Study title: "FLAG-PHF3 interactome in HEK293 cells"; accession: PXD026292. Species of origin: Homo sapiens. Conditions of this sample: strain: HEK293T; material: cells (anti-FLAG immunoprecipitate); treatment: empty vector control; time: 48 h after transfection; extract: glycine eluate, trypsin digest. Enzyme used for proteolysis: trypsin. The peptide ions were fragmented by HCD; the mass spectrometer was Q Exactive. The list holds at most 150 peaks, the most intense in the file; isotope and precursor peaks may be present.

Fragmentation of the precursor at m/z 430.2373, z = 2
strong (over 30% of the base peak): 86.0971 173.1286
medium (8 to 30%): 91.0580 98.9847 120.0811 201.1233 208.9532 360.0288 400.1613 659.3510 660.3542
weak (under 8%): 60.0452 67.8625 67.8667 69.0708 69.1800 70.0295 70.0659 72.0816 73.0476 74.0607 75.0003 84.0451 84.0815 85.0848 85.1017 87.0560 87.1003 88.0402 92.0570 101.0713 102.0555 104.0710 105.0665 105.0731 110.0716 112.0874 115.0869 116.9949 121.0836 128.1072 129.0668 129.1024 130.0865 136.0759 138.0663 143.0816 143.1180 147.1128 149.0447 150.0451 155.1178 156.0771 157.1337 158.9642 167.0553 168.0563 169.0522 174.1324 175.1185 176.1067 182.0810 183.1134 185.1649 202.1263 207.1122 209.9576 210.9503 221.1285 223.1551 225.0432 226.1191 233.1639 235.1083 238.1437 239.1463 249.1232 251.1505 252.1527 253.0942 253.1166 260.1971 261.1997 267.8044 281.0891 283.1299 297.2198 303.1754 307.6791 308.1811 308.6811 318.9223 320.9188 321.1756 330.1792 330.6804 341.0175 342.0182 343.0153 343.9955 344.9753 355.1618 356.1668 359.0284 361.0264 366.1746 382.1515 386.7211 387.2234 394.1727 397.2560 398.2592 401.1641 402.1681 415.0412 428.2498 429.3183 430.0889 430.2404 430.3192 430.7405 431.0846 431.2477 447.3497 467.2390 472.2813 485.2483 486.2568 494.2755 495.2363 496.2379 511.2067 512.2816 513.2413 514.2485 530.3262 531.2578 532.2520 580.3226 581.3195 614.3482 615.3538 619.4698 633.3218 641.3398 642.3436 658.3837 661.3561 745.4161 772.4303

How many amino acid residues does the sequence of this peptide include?
Its length is 7 residues.

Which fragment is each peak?
ion	m/z
y1 +K	147.1128
y2 +I	260.1971
y3 +H	397.2560
y4 +D	512.2816
y5 +F	659.3510
y5++	330.1792
y6 +I	772.4303
y6++	386.7211
b2 +SI	201.1233
y1-H2O	129.1024
y1-NH3	130.0865
y4-H2O	494.2755
y5-H2O	641.3398
y5-H2O++	321.1756
b2-H2O	183.1134
a1	60.0452
a2	173.1286
precursor++	430.2404
internal HI-CO	223.1551
internal HI	251.1505
internal DH	253.0942
internal DHI	366.1746
internal FDH	400.1613
imm. K-NH3	84.0815
imm. L/I	86.0971
imm. D	88.0402
imm. H	110.0716
imm. F	120.0811
imm. K-NH3 iso1	85.0848
imm. L/I iso1	87.1003
imm. F iso1	121.0836
a2 iso1	174.1324
b2 iso1	202.1263
internal HI iso1	252.1527
y2 iso1	261.1997
y5++ iso1	330.6804
y6++ iso1	387.2234
y3 iso1	398.2592
internal FDH iso1	401.1641
internal FDH iso2	402.1681
precursor++ iso1	430.7405
y5-H2O iso1	642.3436
y5 iso1	660.3542
y5 iso2	661.3561

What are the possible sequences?
SIFDHIK
How sure: 99%
Close rivals: n/a

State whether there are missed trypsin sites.
No.

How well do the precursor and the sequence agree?
Since the calculated m/z is 430.2373, the error works out to +0.1 ppm.